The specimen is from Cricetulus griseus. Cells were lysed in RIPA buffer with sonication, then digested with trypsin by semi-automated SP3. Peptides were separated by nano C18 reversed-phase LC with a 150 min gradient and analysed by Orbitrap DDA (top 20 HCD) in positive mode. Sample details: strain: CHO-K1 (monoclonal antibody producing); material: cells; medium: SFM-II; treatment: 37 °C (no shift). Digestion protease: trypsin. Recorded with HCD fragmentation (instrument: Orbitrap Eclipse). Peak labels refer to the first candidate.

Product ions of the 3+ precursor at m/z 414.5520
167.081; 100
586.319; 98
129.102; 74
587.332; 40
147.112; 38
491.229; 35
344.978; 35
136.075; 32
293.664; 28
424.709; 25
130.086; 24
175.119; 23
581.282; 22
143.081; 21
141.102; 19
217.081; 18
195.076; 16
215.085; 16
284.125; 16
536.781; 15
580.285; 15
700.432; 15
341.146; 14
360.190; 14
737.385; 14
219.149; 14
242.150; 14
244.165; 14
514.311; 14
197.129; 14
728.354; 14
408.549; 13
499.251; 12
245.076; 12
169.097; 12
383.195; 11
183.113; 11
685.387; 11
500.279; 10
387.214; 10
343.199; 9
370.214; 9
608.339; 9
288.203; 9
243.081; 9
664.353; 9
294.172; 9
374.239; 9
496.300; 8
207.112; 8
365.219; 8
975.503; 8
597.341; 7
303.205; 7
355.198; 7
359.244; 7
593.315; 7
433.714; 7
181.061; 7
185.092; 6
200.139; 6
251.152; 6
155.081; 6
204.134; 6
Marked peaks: y1 +R (175.119) | y3 +IA (359.244) | y4 +H (496.300) | y5 +T (597.341) | y7^2+ +AA (370.214) | y9-17^2+ (499.251) | a2 (200.139) | p-18^3+ (408.549)
ID: QVQM(+15.99)AATHIAR
Estimated confidence: moderate, 70%
Alternatives: PAPGADFAPNKR with an M+1 precursor - very weak, 5%; anything else - very weak, 25%
More than one peptide fits the precursor and some of the fragments.
Likely co-fragmented peptide: AAVPDAVGK (2+), giving b2 (143.081) | y1 (147.112) | y2 (204.134) | b3 (242.150) | y3 (303.205) | y4 (374.239) | y6 (586.319) | y7 (685.387)